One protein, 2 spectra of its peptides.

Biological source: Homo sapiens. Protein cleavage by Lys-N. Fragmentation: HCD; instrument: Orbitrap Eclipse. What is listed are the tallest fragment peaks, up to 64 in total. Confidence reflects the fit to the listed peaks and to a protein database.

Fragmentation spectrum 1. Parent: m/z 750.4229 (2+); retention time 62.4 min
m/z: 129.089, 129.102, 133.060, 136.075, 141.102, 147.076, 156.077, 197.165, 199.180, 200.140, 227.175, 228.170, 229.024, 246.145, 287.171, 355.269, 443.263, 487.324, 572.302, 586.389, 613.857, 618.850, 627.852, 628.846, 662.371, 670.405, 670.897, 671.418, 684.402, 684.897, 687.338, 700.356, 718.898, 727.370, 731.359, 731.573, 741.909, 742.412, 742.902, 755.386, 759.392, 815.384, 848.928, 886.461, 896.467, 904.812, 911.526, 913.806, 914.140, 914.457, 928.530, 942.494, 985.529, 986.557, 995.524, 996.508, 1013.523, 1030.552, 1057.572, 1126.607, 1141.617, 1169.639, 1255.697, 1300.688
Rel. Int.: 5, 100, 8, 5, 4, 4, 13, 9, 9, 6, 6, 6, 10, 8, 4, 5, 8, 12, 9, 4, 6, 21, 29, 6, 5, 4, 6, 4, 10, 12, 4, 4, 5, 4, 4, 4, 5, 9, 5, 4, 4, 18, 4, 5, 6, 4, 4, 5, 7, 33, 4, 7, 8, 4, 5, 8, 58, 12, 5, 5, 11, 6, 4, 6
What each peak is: y_1 133.060, y_2 246.145, y_4 487.324, y_5 586.389, y_9 928.530, y_10 1057.572, y_13 1300.688, b_2 200.140, b_3 287.171, b_5 443.263, b_6 572.302, b_8 700.356, b_9 815.384, b_10 914.457, b_11 1013.523, b_12 1141.617, b_13^2 627.852, b_14^2 684.402, y_9-NH3 911.526, b_11-H2O 995.524, b_11-NH3 996.508, b_13-H2O^2 618.850, a_10 886.461, a_11 985.529, parent-NH3^2 741.909, int. LL-CO 199.180, int. LL 227.175, int. VK 228.170, int. KLL 355.269, parent-NH3^2 M+1 742.412
Top hit: KASGVEGADVVKLLN
Assignment confidence: 99%

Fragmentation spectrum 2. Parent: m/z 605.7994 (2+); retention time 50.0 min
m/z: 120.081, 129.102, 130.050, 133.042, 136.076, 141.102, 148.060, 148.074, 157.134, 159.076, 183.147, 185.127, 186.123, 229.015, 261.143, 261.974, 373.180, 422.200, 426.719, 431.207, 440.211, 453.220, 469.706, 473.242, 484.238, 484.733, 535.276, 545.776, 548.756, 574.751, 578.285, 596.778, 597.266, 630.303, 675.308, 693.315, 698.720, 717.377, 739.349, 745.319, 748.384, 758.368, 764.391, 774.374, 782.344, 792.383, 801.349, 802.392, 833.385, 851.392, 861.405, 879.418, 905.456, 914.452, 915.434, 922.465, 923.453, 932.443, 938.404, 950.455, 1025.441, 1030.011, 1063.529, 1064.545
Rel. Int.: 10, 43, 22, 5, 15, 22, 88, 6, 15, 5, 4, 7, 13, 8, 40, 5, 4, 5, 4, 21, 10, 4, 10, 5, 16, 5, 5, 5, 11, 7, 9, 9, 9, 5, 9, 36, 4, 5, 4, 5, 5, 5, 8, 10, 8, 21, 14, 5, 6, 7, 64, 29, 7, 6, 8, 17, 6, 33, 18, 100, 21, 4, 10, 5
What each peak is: y_1 148.060, y_2 261.143, b_5 578.285, b_6 693.315, b_7 792.383, b_8 879.418, b_8^2 440.211, b_9 950.455, b_10 1063.529, y_1-H2O 130.050, b_3-NH3 373.180, b_4-H2O 473.242, b_6-H2O 675.308, b_7-H2O 774.374, b_8-H2O 861.405, b_8-H2O^2 431.207, b_9-H2O 932.443, a_7 764.391, int. AI-CO 157.134, int. SA 159.076, int. AI 185.127, imm F 120.081
Top hit: KFNTSDVSAIE
Assignment confidence: 99%

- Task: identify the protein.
  Hexokinase-1 (HK1, P19367).

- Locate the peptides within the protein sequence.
  KASGVEGADVVKLLN (176-190), KFNTSDVSAIE (333-343).

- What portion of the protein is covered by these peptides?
  They account for 26 of the protein's 917 residues (3%).